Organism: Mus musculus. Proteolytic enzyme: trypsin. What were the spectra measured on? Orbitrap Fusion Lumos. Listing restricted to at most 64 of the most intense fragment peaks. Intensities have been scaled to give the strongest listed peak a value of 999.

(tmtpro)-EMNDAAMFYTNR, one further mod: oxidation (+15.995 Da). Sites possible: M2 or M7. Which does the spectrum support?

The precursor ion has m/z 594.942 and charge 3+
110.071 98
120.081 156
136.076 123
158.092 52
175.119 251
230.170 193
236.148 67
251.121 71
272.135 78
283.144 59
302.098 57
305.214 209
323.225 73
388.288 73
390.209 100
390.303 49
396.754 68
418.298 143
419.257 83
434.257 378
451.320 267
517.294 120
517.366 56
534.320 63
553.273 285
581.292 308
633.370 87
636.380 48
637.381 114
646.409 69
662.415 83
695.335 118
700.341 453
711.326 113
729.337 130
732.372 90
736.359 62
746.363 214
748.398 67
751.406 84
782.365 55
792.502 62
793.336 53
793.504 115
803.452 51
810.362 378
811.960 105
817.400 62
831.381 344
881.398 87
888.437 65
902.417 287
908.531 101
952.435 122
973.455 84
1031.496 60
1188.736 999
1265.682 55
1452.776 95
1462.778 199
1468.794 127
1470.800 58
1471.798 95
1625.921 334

M2, not M7, is consistent with b2 at 581.292, b4 at 810.362 and y6 at 831.381. Assigned site M2: (tmtpro)-EM(ox)NDAAMFYTNR.

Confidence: 99%
Ions assigned:
| m/z | ion |
|---|---|
| 120.08 | F immonium |
| 136.08 | Y immonium |
| 158.09 | y1-NH3 |
| 175.12 | y1 |
| 272.14 | y2-NH3 |
| 305.21 | whole tag |
| 390.21 | y3 |
| 434.26 | b1 |
| 517.29 | b2-CH4SO |
| 553.27 | y4 |
| 581.29 | b2 |
| 695.34 | b3 |
| 700.34 | y5 |
| 746.36 | b4-CH4SO |
| 782.37 | a4 |
| 793.34 | b4-NH3 |
| 810.36 | b4 |
| 817.40 | b5-CH4SO |
| 831.38 | y6 |
| 881.40 | b5 |
| 888.44 | b6-CH4SO |
| 902.42 | y7 |
| 952.44 | b6 |
| 973.46 | y8 |